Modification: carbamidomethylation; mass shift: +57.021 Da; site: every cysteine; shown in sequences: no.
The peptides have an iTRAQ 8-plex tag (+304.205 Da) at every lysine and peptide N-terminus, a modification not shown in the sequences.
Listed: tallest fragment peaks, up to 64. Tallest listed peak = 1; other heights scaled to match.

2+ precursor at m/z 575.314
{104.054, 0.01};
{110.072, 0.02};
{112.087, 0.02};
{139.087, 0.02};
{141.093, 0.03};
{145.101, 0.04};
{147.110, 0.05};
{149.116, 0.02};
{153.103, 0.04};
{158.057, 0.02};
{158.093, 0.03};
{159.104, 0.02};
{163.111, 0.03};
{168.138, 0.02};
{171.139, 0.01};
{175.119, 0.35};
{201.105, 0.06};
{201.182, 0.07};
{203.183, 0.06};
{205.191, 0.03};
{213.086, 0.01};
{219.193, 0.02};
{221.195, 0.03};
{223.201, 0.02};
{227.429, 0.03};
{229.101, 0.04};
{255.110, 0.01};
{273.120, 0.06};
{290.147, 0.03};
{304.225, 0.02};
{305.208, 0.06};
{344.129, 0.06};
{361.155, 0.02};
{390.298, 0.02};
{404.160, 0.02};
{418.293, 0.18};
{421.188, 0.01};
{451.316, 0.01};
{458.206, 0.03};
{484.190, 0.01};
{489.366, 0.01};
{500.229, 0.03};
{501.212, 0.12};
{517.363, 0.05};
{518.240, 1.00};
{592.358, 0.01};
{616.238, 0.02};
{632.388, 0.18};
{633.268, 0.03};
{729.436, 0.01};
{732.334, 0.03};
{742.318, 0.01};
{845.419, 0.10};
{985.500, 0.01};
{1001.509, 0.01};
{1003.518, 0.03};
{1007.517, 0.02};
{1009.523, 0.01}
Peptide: LVDPMDR
Certainty: 0.99
PTMs: only the fixed ones
Formula: C42[13C]7H84N13[15N]O15S
Monoisotopic mass: 1148.6166 Da
Explained intensity: 72%
Backbone bonds with an ion: 6 of 6
Precursor neutral mass: 1148.613 Da
Order taken from the database: none
Annotated peaks: [(175.119, "y1"), (290.147, "y2"), (421.188, "y3"), (518.240, "y4"), (633.268, "y5"), (732.334, "y6"), (418.293, "b1"), (517.363, "b2"), (632.388, "b3"), (729.436, "b4"), (158.093, "y1-NH3"), (273.120, "y2-NH3"), (404.160, "y3-NH3"), (500.229, "y4-H2O"), (501.212, "y4-NH3"), (616.238, "y5-NH3"), (390.298, "a1"), (489.366, "a2"), (201.105, "internal-PM-CO"), (213.086, "internal-DP"), (229.101, "internal-PM"), (344.129, "internal-DPM"), (104.054, "imm(M)"), (112.087, "imm(R-NH3)")]

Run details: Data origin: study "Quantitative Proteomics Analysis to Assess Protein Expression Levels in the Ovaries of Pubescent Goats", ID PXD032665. The biological source of the sample is Capra hircus. The sample: strain: Anhui white goat; material: ovary; itraq mix: prepubertal and pubertal ovaries. Protein cleavage by trypsin. The mass spectrometer used for acquisition was Q Exactive HF.